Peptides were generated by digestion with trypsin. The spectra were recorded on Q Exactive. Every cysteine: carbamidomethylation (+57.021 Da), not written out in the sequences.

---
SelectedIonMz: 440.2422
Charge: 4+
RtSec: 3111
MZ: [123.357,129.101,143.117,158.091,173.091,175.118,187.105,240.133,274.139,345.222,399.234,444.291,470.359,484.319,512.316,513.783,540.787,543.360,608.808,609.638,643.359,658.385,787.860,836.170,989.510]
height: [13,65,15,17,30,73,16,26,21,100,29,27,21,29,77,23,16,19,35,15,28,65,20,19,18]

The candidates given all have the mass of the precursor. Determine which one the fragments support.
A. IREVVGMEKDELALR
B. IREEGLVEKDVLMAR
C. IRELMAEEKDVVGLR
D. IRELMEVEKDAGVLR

IRELMAEEKDVVGLR, listed as C. Matched b and y fragment ions: 2 for A, 2 for B, 8 for C and 5 for D.

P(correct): 99%
Annotated peaks: y1-NH3 = 158.091; y1 = 175.118; y3 = 345.222; b3 = 399.234; y4 = 444.291; a4 = 484.319; b4 = 512.316; y9-H2O++ = 513.783; y5 = 543.360; b5 = 643.359; y6 = 658.385